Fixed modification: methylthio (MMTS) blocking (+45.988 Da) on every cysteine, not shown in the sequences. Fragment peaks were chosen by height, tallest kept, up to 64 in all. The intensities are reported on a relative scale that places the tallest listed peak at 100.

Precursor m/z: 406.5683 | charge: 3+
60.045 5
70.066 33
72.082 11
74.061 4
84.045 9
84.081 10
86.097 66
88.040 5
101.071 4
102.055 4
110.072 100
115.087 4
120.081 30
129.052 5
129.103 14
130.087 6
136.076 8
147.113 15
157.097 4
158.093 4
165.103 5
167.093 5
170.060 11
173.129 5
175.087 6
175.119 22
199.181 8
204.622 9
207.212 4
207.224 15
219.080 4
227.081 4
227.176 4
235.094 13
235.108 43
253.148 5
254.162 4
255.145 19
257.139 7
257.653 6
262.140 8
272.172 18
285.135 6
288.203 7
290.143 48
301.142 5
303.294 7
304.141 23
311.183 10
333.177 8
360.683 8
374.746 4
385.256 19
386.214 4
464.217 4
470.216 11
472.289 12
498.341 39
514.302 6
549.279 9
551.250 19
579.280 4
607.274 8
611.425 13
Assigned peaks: 110.072 imm(H), 86.097 imm(L/I), 498.341 y4, 70.066 imm(P), 120.081 imm(F), 304.141 b5²⁺, 175.119 y1, 385.256 y3, 255.145 y2-NH3, 272.172 y2, 611.425 y5, 470.216 b4, 84.045 imm(Q-NH3), 607.274 b5, 199.181 internal LL-CO, 360.683 b6²⁺, 257.139 a2, 285.135 b2, 254.162 y2-H2O, 158.093 y1-NH3, 227.176 internal LL, 374.746 y6²⁺, 579.280 a5, 101.071 imm(Q)
Best match: HFQGHLLLPR
Match confidence: near certain, 99%
Runners-up: none
Mods: none; Theoretical neutral mass: 1216.6829 Da; Precursor mass error: +0.1 ppm; Intensity explained: 55%; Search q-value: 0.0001; Protein's organism: Mus musculus; Measured neutral mass: 1216.683 Da

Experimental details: The specimen is from Mus musculus. Sample conditions: strain: TSGFP trophoblast stem cell line; material: trophoblast stem cells; genotype: Tbl1x-3xFlag overexpression; treatment: PD0325901; dose: 3 µM; extract: anti-FLAG co-immunoprecipitation of nuclear extract, on-bead digest; method: Q Exactive HF. The digesting enzyme was trypsin. The experiment used HCD for fragmentation.